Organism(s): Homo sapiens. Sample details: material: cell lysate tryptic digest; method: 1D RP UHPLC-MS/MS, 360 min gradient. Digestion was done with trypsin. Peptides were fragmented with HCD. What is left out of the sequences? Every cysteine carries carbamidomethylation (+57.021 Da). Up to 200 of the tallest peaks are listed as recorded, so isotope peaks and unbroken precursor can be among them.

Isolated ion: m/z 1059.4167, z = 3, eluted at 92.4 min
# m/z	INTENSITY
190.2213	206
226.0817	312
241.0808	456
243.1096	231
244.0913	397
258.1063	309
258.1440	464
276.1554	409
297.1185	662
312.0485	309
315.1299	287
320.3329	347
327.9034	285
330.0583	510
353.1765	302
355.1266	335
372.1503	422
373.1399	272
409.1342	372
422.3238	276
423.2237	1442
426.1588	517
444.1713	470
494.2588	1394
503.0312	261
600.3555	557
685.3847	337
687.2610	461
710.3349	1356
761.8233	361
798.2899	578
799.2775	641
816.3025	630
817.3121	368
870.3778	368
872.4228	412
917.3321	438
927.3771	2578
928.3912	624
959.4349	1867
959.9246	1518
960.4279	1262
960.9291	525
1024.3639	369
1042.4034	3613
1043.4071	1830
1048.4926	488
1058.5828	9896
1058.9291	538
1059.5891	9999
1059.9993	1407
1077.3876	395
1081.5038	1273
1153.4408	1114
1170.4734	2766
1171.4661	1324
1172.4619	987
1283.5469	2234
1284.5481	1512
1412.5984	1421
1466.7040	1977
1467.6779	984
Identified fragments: 276.1554 is y2 | 423.2237 is y3 | 494.2588 is y4 | 710.3349 is y6 | 870.3778 is y7 | 927.3771 is y8 | 1042.4034 is y9 | 1170.4734 is y10 | 1283.5469 is y11 | 1412.5984 is y12 | 315.1299 is b3 | 444.1713 is b4 | 687.2610 is b6 | 816.3025 is b7 | 917.3321 is b8 | 1077.3876 is b9 | 258.1440 is y2-H2O | 1153.4408 is y10-NH3 | 761.8233 is y13-H2O++ | 297.1185 is b3-H2O | 426.1588 is b4-H2O | 798.2899 is b7-H2O | 799.2775 is b7-NH3 | 226.0817 is EN-H2O internal | 243.1096 is NQ internal | 244.0913 is EN internal | 258.1063 is QE internal | 372.1503 is ENQ internal | 817.3121 is b7 isotope | 1043.4071 is y9 isotope | 1284.5481 is y11 isotope
Best match: EGQEENETCSGGN(+0.98)ENQELQDGCSEAFEK (tentative, 50%); EGQEENETCSGGNEN(+0.98)QELQDGCSEAFEK (doubtful, 25%); EGQEENETCSGGNENQELQDGCSEAFEK picked at isotope +1 (doubtful, 15%); EGQEENETCSGGNENQ(+0.98)ELQDGCSEAFEK (doubtful, 10%)
Organism: Homo sapiens